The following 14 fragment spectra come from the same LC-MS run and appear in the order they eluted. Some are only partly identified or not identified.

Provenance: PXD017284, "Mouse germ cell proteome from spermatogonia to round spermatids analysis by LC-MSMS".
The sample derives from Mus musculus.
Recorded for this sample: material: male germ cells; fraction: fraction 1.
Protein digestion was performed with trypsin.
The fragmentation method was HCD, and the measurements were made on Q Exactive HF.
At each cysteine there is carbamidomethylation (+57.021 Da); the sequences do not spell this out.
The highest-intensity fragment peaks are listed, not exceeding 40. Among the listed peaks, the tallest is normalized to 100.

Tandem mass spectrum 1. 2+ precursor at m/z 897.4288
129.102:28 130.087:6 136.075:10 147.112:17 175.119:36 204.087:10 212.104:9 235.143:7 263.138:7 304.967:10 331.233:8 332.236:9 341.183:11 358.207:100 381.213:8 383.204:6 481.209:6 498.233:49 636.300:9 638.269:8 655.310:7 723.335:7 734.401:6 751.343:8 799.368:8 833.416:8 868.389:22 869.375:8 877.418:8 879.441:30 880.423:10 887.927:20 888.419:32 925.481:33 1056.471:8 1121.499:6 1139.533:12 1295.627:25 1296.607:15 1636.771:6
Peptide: RPEDAPSDLSAPHSSAR at M+1 [85%]
Chemical formula: C73H117N25O28; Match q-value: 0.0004; Order taken from the database: P2-E3, A5-D8, L9-A11, P12-A16
Fragment ions: 175.119 y1 | 383.204 b3 | 481.209 b4-NH3 | 498.233 b4 | 868.389 b8 | 887.927 parent-H2O++ | 888.419 parent-NH3++ | 925.481 y9 | 1139.533 b11 | 1295.627 y13 | 1636.771 y16

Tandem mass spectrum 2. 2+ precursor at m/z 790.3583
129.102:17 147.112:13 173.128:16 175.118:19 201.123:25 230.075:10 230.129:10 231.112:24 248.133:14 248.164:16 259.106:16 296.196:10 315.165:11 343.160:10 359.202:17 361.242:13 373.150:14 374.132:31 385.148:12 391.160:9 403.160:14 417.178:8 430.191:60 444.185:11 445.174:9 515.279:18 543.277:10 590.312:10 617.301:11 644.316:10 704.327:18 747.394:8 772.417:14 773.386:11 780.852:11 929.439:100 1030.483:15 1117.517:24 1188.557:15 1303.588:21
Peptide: QFDASTPQSGSNPSR at M+1 [99%]
Chemical formula: C64H99N21O26; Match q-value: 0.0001; Order taken from the database: Q1-F2, P7-Q8, G10-N12, P13-S14
Fragment ions: 175.118 y1 | 259.106 b2-NH3 | 359.202 y3 | 373.150 b3-H2O | 374.132 b3-NH3 | 391.160 b3 | 444.185 b4-H2O | 445.174 b4-NH3 | 617.301 y6 | 704.327 y7 | 780.852 parent-H2O++ | 929.439 y9 | 1030.483 y10 | 1117.517 y11 | 1188.557 y12 | 1303.588 y13

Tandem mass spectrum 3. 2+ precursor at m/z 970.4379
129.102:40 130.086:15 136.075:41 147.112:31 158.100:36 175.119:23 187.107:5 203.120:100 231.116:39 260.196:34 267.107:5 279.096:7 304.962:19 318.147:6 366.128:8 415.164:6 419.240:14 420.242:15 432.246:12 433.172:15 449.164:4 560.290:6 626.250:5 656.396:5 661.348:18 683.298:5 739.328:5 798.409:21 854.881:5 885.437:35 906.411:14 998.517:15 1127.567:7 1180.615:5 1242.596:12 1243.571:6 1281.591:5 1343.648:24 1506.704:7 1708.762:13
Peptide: MVSDYTDEISHTQGDLK at M+1 [99%]
Chemical formula: C81H127N21O32S; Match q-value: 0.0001; Order taken from the database: M1-V2, T12-Q13, G14-D15
Fragment ions: 129.102 y1-H2O | 130.086 y1-NH3 | 136.075 immonium Y | 147.112 y1 | 187.107 int(VS) | 203.120 a2 | 231.116 b2 | 260.196 y2 | 279.096 int(DY) | 318.147 b3 | 366.128 int(SDY) | 415.164 b4-H2O | 432.246 y4 | 433.172 b4 | 661.348 y6 | 798.409 y7 | 854.881 y15++ | 885.437 y8 | 998.517 y9 | 1127.567 y10 | 1242.596 y11 | 1343.648 y12 | 1506.704 y13 | 1708.762 y15

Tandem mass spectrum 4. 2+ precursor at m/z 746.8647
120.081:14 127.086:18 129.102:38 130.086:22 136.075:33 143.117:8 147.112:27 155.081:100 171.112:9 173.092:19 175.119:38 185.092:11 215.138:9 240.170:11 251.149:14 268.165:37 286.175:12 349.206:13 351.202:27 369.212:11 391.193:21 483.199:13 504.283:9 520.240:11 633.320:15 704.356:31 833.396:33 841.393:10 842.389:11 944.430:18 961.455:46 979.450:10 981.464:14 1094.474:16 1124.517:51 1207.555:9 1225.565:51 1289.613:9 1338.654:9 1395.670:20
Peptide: PGLTYQEALESER [99%]
Chemical formula: C64H101N17O24; Precursor error: -3.8 ppm; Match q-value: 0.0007; Order taken from the database: S11-E12
Fragment ions: 127.086 a2 | 136.075 immonium Y | 143.117 int(GL-CO) | 155.081 b2 | 171.112 int(GL) | 175.119 y1 | 215.138 int(LT) | 240.170 a3 | 268.165 b3 | 351.202 b4-H2O | 369.212 b4 | 391.193 y3 | 520.240 y4 | 633.320 y5 | 704.356 y6 | 833.396 y7 | 944.430 y8-NH3 | 961.455 y8 | 1124.517 y9 | 1207.555 y10-H2O | 1225.565 y10 | 1338.654 y11 | 1395.670 y12

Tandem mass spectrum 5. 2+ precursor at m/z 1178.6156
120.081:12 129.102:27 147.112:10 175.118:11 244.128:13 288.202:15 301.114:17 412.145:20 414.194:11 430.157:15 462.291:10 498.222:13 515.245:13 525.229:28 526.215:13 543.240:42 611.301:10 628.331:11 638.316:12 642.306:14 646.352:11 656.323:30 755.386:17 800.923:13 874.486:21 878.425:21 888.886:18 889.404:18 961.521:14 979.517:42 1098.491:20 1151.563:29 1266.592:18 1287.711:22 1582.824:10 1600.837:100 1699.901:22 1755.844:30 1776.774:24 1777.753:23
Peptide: EGDQLIVPSEPTKSPESVTLTK at M+1 [90%]
Chemical formula: C102H171N25O38; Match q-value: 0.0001; Order taken from the database: E1-Q4, P8-E10, P11-K13, P15-V18, T19-T21
Fragment ions: 129.102 y1-H2O | 147.112 y1 | 301.114 int(GDQ) | 412.145 b4-H2O | 414.194 int(GDQL) | 430.157 b4 | 462.291 y4 | 515.245 a5 | 525.229 b5-H2O | 526.215 b5-NH3 | 543.240 b5 | 628.331 a6 | 638.316 b6-H2O | 656.323 b6 | 755.386 b7 | 800.923 y15++ | 874.486 y8 | 961.521 y9 | 1287.711 y12 | 1582.824 y15-H2O | 1600.837 y15 | 1699.901 y16

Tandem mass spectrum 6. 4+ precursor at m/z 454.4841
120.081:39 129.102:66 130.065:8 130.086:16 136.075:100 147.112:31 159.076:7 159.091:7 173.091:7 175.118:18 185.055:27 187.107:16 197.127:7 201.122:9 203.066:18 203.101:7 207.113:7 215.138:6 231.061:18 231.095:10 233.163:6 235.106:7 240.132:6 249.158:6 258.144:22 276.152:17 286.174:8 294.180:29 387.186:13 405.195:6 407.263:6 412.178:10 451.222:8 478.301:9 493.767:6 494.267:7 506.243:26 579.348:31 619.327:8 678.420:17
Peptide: EGKDFKDVIYLTEEK at M+1 [90%]
Chemical formula: C82H128N18O28; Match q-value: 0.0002; Order taken from the database: E1-Y10
Fragment ions: 120.081 immonium F | 129.102 y1-H2O | 130.065 y2-NH3++ | 130.086 y1-NH3 | 136.075 immonium Y | 147.112 y1 | 159.076 a2 | 197.127 int(LT-H2O) | 203.101 y3++ | 215.138 int(LT) | 231.095 int(TE) | 258.144 y2-H2O | 276.152 y2 | 387.186 y3-H2O | 405.195 y3 | 412.178 b4-H2O | 451.222 b8-H2O++ | 506.243 y4 | 619.327 y5

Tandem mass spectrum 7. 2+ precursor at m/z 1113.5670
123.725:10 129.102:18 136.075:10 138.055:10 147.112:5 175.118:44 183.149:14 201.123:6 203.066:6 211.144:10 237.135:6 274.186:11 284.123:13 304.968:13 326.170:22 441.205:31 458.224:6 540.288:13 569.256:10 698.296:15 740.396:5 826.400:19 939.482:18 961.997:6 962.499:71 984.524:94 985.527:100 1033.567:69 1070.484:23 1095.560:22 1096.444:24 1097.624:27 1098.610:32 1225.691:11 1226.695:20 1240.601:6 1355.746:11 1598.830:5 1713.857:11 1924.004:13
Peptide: DSVPLDDQEKLPFTVVHER at M+2 [90%]
Chemical formula: C98H154N26O33; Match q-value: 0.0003; Order taken from the database: D1-S2, P4-E9, K10-L11, P12-F13, T14-V15, V16-E18
Fragment ions: 175.118 y1 | 203.066 b2 | 284.123 b3-H2O | 326.170 int(PLD) | 540.288 y4 | 569.256 int(PLDDQ) | 698.296 int(PLDDQE) | 740.396 y6 | 961.997 y16++ | 962.499 y16++ 13C | 984.524 y8 | 985.527 y8 13C | 1225.691 y10 | 1226.695 y10 13C | 1240.601 b11

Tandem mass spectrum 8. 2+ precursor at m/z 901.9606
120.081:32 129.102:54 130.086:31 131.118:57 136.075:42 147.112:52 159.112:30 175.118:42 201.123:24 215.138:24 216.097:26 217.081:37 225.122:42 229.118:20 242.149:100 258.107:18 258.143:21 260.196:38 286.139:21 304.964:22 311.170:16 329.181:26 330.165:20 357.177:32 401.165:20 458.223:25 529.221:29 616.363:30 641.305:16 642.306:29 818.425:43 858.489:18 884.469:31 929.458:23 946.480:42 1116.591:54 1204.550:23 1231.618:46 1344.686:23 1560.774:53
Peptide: IQSELDGLQSDNEILK at M+1 [99%]
Chemical formula: C76H128N20O30; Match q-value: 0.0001; Order taken from the database: I1-Q2, G7-L8, S10-D11, N12-I14
Fragment ions: 129.102 y1-H2O | 130.086 y1-NH3 | 147.112 y1 | 201.123 int(LD-CO) | 216.097 int(QS) | 217.081 int(SE) | 225.122 b2-NH3 | 229.118 int(LD) | 242.149 b2 | 260.196 y2 | 286.139 int(LDG) | 311.170 b3-H2O | 329.181 b3 | 330.165 int(SEL) | 357.177 int(NEI) | 458.223 b4 | 616.363 y5 | 818.425 y7 | 929.458 y8-NH3 | 946.480 y8 | 1116.591 y10 | 1231.618 y11 | 1344.686 y12 | 1560.774 y14

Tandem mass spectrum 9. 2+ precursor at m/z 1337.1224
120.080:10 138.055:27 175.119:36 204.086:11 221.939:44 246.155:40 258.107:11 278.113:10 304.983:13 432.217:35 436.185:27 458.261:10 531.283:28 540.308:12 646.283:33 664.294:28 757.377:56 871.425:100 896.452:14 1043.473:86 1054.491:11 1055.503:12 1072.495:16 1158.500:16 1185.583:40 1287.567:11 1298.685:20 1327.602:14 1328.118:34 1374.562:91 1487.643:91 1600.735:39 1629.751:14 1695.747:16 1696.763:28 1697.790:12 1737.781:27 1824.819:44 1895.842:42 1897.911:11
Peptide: EVSYNALASHIISEDGDNPEVGEAR at M+1 [99%]
Chemical formula: C112H174N32O44; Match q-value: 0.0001; Order taken from the database: E1-A6, G16-D17, P19-E20, G22-E23
Fragment ions: 175.119 y1 | 246.155 y2 | 258.107 int(GEA) | 278.113 int(YN) | 432.217 y4 | 531.283 y5 | 646.283 b6-H2O | 664.294 b6 | 757.377 y7 | 871.425 y8 | 1043.473 y10 | 1054.491 b10-H2O | 1055.503 b10-H2O 13C | 1072.495 b10 | 1158.500 y11 | 1185.583 b11 | 1287.567 y12 | 1298.685 b12 | 1327.602 parent-H2O++ | 1328.118 parent-NH3++ | 1374.562 y13 | 1487.643 y14 | 1600.735 y15 | 1629.751 b15 | 1737.781 y16 | 1824.819 y17 | 1895.842 y18

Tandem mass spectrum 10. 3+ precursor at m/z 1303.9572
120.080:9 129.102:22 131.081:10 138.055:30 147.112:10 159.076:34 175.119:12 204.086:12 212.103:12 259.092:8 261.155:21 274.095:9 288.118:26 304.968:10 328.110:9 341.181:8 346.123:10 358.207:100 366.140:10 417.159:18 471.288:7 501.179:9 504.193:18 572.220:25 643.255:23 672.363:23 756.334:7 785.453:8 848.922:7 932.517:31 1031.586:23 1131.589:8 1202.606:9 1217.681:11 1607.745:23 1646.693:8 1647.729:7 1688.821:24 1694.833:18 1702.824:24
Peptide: SAEESPSGTLEATEKEPVN[+0.9840]KESEEMSVVFISNLPNK at M+2 [85%]; alternatively SAEESPSGTLEATEKEPVNKESEEMSVVFISNLPNK at M+3 [5%]
Chemical formula: C166H267N41O65S; Order taken from the database: S1-A2, P6-M25, S26-V27, S31-N32
Fragment ions for the leading candidate: 120.080 immonium F | 129.102 y1-H2O | 131.081 y2++ | 147.112 y1 | 159.076 b2 | 212.103 int(PN) | 259.092 int(EE) | 261.155 y2 | 288.118 b3 | 341.181 y3-NH3 | 346.123 int(EES) | 358.207 y3 | 417.159 b4 | 471.288 y4 | 504.193 b5 | 672.363 y6 | 785.453 y7 | 932.517 y8 | 1031.586 y9 | 1217.681 y11 | 1702.824 y31++

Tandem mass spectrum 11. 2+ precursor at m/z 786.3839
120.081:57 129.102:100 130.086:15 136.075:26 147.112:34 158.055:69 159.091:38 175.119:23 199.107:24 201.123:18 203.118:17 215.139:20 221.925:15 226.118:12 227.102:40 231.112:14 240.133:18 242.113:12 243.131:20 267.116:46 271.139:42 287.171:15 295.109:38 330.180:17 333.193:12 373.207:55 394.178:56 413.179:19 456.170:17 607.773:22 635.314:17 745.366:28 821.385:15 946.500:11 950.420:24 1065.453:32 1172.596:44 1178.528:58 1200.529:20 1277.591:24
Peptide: [+43.0058]-NLEPEWAAAATEVK [40%]
Fragment ions: 129.102 y1-H2O | 130.086 y1-NH3 | 147.112 y1 | 158.055 b1 | 159.091 immonium W | 271.139 b2 | 413.179 int(PEW) | 946.500 y9 | 1172.596 y11

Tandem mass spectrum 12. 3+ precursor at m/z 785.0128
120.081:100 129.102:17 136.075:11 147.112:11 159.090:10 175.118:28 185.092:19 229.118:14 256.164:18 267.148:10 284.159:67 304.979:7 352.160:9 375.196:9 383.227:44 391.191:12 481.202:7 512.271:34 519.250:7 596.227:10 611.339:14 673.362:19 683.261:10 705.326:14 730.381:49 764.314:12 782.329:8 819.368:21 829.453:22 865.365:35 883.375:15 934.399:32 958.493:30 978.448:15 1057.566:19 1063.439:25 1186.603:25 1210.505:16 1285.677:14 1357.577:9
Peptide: DVHEDSVTIFFEN[+0.9840]NWQSER [95%]
Chemical formula: C103H145N27O37; Precursor error: -5.5 ppm; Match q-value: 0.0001; Order taken from the database: D1-H3, S17-E18
Fragment ions: 120.081 immonium F | 159.090 immonium W | 175.118 y1 | 352.160 b3 | 391.191 y3 | 481.202 b4 | 519.250 y4 | 596.227 b5 | 683.261 b6 | 705.326 y5 | 764.314 b7-H2O | 782.329 b7 | 819.368 y6 | 865.365 b8-H2O | 883.375 b8 | 934.399 y7 | 978.448 b9-H2O | 1063.439 y8 | 1210.505 y9 | 1357.577 y10

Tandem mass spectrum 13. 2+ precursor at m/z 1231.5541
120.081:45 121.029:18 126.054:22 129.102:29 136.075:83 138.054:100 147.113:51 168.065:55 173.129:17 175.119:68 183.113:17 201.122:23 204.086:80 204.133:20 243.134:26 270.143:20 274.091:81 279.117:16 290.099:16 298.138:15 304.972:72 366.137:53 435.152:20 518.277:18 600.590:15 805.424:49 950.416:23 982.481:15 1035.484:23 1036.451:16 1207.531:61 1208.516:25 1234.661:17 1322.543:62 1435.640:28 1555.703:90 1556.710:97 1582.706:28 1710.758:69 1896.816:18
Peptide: YSN[+0.9840]SISVGAFLDGDDDSSLEEIK [85%]
Chemical formula: C105H160N24O44; Precursor error: -3.4 ppm; Order taken from the database: Y1-V7, G8-A9, G13-D14, S17-L19, E20-I22
Fragment ions: 120.081 immonium F | 129.102 y1-H2O | 136.075 immonium Y | 147.113 y1 | 290.099 int(SN[+0.9840]S) | 435.152 b4-H2O | 518.277 y4 | 805.424 y7 | 1035.484 y9 | 1207.531 y11 | 1322.543 y12 | 1435.640 y13 | 1582.706 y14 | 1710.758 y16

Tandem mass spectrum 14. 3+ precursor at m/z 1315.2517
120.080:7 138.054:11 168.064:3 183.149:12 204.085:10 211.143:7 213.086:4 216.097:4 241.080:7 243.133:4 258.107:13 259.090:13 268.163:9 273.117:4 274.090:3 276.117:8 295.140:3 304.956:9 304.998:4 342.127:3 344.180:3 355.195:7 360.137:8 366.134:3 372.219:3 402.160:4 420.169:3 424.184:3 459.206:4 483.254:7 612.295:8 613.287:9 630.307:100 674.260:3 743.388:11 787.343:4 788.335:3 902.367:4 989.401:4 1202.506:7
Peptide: GGVDTDELDSNVDDWEEETIEFFVTEEVIPLGSQE at M+1 [90%]
Chemical formula: C171H252N38O69; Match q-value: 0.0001; Order taken from the database: G1-E7, N11-V12, D13-V28, P30-L31, G32-S33, Q34-E35
Fragment ions: 120.080 immonium F | 183.149 int(IP-CO) | 211.143 int(IP) | 216.097 int(SQ) | 243.133 int(EL) | 258.107 y2-H2O | 259.090 y2-NH3 | 268.163 int(PLG) | 273.117 int(GSQ) | 276.117 y2 | 295.140 int(FF) | 342.127 int(EET-H2O) | 344.180 int(ETI) | 355.195 int(PLGS) | 360.137 int(EET) | 402.160 y4-H2O | 420.169 y4 | 424.184 int(EFF) | 459.206 int(TDEL) | 483.254 int(PLGSQ) | 612.295 y6-H2O | 630.307 y6 | 674.260 b7 | 743.388 y7 | 787.343 b8 | 902.367 b9 | 989.401 b10 | 1202.506 b12